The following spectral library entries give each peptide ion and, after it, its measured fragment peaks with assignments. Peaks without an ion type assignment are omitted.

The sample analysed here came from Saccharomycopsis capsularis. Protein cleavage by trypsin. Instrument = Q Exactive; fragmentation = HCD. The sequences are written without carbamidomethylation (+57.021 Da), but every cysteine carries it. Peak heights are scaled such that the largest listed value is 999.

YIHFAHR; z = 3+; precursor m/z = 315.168
110.071	834	Imm-H
112.087	31	Imm-R-NH3
120.080	126	Imm-F
136.075	999	Imm-Y
156.592	28	y(2)++
157.107	18	y(1)-H2O+
158.092	54	y(1)-NH3+
175.118	352	y(1)+
209.102	30	int(AH)
223.118	21	y(5)+++
223.154	51	int(IH-CO)
249.158	70	a(2)+
251.149	125	int(IH)
257.138	80	int(HF-CO)
285.133	104	int(HF)
295.149	37	y(2)-NH3+
312.176	84	y(2)+
334.173	238	y(5)++
356.168	39	int(HFA)
383.213	170	y(3)+
396.202	19	b(3)-H2O+
414.210	18	b(3)+
513.256	24	y(4)-NH3+
530.281	365	y(4)+
Conf.: 99%

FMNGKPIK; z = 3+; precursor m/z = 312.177
104.053	180	Imm-M
120.080	999	Imm-F
129.102	259	y(1)-H2O+
130.086	113	y(1)-NH3+
147.112	168	y(1)+
179.128	26	y(3)++
183.148	111	int(PI-CO)
186.123	34	int(GK)
211.143	47	int(PI)
246.089	12	int(MN)
251.120	50	a(2)+
260.196	39	y(2)+
300.167	12	int(NGK)
328.707	14	y(6)++
339.238	19	y(3)-H2O+
357.248	140	y(3)+
394.226	14	y(7)++
542.362	44	y(5)+
639.380	18	y(6)-NH3+
656.407	46	y(6)+
Conf.: 99%

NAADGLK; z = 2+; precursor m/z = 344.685
129.102	673	y(1)-H2O+
130.086	656	y(1)-NH3+
147.112	999	y(1)+
158.092	540	a(2)+
169.060	82	b(2)-NH3+
186.087	206	b(2)+
240.096	58	b(3)-NH3+
244.092	168	int(ADG)
260.196	103	y(2)+
317.217	404	y(3)+
357.174	45	int(ADGL)
432.242	335	y(4)+
485.264	56	y(5)-H2O+
503.279	397	y(5)+
574.309	84	y(6)+
Conf.: 99%

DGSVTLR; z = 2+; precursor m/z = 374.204
112.087	26	Imm-R-NH3
145.061	275	a(2)+
158.091	101	y(1)-NH3+
159.112	233	int(SV-CO)
173.055	320	b(2)+
173.128	39	int(VT-CO)
175.118	507	y(1)+
183.112	25	int(VT-H2O)
187.108	56	int(SV)
187.144	104	int(TL-CO)
201.123	34	int(VT)
215.139	103	int(TL)
232.092	64	a(3)+
235.657	37	y(4)-H2O++
242.076	159	b(3)-H2O+
260.087	114	b(3)+
271.176	79	y(2)-NH3+
279.173	125	y(5)-H2O++
288.203	137	y(2)+
307.683	59	y(6)-H2O++
371.240	36	y(3)-H2O+
372.225	39	y(3)-NH3+
389.250	999	y(3)+
471.295	40	y(4)-NH3+
488.317	434	y(4)+
575.349	239	y(5)+
632.368	46	y(6)+
Conf.: 99%

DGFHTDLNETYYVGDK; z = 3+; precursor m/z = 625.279
102.055	274	Imm-E
110.071	333	Imm-H
120.080	999	Imm-F
129.102	457	y(1)-H2O+
130.086	198	y(1)-NH3+
136.075	998	Imm-Y
147.112	381	y(1)+
244.127	245	y(2)-H2O+
262.139	105	y(2)+
319.160	338	y(3)+
418.228	270	y(4)+
426.199	131	int(YYV)
581.290	266	y(5)+
673.249	135	b(6)+
744.351	194	y(6)+
900.374	104	b(8)+
Conf.: 99%

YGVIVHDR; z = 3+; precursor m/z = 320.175
110.071	132	Imm-H
112.087	13	Imm-R-NH3
129.102	291	int(GV-CO)
136.075	999	Imm-Y
157.097	70	int(GV)
158.092	19	y(1)-NH3+
175.119	257	y(1)+
185.165	117	int(VI-CO)
193.097	14	a(2)+
213.160	31	int(VI)
214.106	169	y(3)++
221.091	22	b(2)+
237.134	38	int(VH)
253.092	48	int(HD)
263.640	80	y(4)++
270.180	45	int(GVI)
273.119	12	y(2)-NH3+
290.145	77	y(2)+
350.216	13	int(IVH)
398.224	11	y(7)++
410.178	31	y(3)-NH3+
427.203	224	y(3)+
526.271	250	y(4)+
622.326	11	y(5)-NH3+
639.355	147	y(5)+
Conf.: 99%